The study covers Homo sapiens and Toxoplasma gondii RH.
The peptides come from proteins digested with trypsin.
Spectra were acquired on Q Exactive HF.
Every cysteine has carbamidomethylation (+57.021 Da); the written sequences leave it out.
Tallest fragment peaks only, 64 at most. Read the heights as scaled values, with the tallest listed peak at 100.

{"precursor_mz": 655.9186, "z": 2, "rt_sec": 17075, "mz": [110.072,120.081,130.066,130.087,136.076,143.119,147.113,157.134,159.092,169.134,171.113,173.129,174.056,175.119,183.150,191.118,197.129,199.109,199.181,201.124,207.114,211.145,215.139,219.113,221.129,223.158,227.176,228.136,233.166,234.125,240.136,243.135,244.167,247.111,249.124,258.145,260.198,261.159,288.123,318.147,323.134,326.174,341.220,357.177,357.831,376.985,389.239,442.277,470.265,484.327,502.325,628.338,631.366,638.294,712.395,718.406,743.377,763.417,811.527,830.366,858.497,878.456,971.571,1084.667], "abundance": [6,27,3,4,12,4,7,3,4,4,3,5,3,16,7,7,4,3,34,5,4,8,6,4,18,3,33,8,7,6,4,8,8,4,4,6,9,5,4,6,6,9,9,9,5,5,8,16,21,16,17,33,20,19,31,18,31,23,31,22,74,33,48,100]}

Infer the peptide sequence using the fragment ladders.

From precursor m/z 655.9186 and charge 2+, the neutral mass comes to 1309.823 Da.

y-ion ladder, read starting at the C-terminus, from H2O plus a proton (19.018):
y1 147.113: +128.095 = K
y2 260.198: +113.085 = L/I
y3 389.239: +129.041 = E
y4 502.325: +113.086 = L/I
y5 631.366: +129.041 = E
y7 858.497: +227.131 = a gap that could be A + R, or L/I + N, or Q + V
y8 971.571: +113.074 = L/I
y9 1084.667: +113.096 = L/I
Last y ion to whole peptide (MH+): 226.16 = possibly L/I + L/I

From these steps alone: <226.16>LL<227.131>ELELK. Any L could be I.

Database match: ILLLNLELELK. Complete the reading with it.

Gap 226.16 -> IL (226.168)
Gap 227.131 -> NL (227.127)
The peptide's calculated mass is 1309.822 Da.

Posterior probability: 0.99
Ions assigned: 1084.667 y(9); 858.497 y(7); 971.571 y(8); 199.181 a(2); 227.176 b(2); 470.265 int. LNLE; 631.366 y(5); 502.325 y(4); 260.198 y(2); 357.177 int. NLE; 341.220 int. LLN; 389.239 y(3); 147.113 y(1); 130.087 y(1)-NH3